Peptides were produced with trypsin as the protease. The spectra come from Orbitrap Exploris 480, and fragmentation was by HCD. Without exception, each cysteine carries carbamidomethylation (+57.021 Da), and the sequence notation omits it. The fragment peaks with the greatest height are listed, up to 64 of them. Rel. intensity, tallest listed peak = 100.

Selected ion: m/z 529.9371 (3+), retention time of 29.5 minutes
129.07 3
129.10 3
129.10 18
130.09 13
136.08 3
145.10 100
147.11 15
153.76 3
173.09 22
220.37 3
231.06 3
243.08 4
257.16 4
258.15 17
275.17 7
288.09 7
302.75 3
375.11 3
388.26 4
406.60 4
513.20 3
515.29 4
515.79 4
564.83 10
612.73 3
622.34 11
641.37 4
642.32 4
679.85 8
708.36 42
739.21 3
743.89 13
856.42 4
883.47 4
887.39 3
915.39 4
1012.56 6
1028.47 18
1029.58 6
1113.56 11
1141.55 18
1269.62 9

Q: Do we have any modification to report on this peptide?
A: No, nothing to report.

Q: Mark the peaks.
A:
y_1	147.11
y_2	275.17
y_3	388.26
y_8	1029.58
y_8(2+)	515.29
y_9(2+)	564.83
y_10(2+)	622.34
y_11(2+)	679.85
y_12(2+)	708.36
y_13(2+)	743.89
b_2	173.09
y_1-H2O	129.10
y_1-NH3	130.09
y_2-H2O	257.16
y_2-NH3	258.15
y_8-NH3	1012.56
a_2	145.10
int. AG	129.07
int. DD	231.06
int. GDD	288.09
y_8(2+) iso1	515.79

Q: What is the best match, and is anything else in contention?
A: TAGDDVNERELLQK [confident]

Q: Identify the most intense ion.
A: Peak at m/z 145.10, assigned a_2: the first 2 residues (TA), charge 1+, minus CO.